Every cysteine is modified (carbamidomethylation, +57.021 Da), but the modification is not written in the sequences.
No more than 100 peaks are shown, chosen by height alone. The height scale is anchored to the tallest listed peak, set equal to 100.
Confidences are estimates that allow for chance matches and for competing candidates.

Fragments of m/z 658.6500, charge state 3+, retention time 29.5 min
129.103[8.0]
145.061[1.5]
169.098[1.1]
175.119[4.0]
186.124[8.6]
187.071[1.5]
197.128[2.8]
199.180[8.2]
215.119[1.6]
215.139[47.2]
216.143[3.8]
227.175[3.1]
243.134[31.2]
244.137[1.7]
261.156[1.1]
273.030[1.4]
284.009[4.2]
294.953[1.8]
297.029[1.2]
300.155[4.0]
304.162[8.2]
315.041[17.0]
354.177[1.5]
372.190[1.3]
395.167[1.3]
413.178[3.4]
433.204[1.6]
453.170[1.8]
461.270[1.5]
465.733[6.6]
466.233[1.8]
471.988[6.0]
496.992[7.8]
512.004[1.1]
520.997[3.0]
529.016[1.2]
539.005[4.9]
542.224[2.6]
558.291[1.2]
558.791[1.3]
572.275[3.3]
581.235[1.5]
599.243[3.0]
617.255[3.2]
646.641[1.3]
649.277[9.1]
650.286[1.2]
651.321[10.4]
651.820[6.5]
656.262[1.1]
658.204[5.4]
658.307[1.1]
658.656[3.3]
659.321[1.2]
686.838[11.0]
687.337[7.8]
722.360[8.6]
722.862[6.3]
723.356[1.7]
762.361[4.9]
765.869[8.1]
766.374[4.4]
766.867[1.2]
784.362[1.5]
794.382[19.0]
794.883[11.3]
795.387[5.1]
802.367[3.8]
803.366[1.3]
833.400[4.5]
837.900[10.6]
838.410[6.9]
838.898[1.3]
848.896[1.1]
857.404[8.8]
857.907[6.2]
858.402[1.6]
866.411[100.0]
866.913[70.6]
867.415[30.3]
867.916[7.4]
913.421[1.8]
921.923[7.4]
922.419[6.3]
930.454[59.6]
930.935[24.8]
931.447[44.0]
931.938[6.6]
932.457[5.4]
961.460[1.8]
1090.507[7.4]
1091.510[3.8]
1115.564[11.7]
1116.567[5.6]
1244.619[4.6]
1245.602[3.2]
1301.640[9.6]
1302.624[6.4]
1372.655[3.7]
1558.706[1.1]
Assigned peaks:
mz,ion
866.411,y18 2+
866.913,y18 2+ isotope
930.454,y8
215.139,a2
243.134,b2
867.415,y18 2+ 2nd isotope
930.935,y19 2+
794.382,y16 2+
1115.564,y10
794.883,y16 2+ isotope
686.838,y13 2+
837.900,y17 2+
651.321,y12 2+
1301.640,y12
649.277,y5
857.404,y18-H2O 2+
722.360,y14 2+
186.124,internal GK
304.162,y2
765.869,y15 2+
687.337,y13 2+ isotope
921.923,y19-H2O 2+
867.916,y18 2+ 3rd isotope
465.733,y8 2+
651.820,y12 2+ isotope
722.862,y14 2+ isotope
922.419,y19-H2O 2+ isotope
857.907,y18-H2O 2+ isotope
1116.567,y10 isotope
795.387,y16 2+ 2nd isotope
762.361,y6
1244.619,y11
833.400,y7
766.374,y15 2+ isotope
175.119,y1
300.155,b3
216.143,a2 isotope
1372.655,y13
658.656,precursor 3+
913.421,y8-NH3
466.233,y8 2+ isotope
244.137,b2 isotope
858.402,y18-H2O 2+ 2nd isotope
433.204,y3
145.061,internal GS
187.071,internal EG
558.791,y10 2+ isotope
372.190,internal GEGK
558.291,y10 2+
650.286,y5 isotope
169.098,internal PA
Proposed sequence: LEGSGSAAGEGKPALSEEER, good, 90%
Calculated mass: 1972.9338 Da
Explained intensity: 75%
Backbone bonds with an ion: 17 of 19
Species: Homo sapiens
Measured neutral mass: 1972.928 Da

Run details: The sample originates from Homo sapiens. Frag. method: HCD.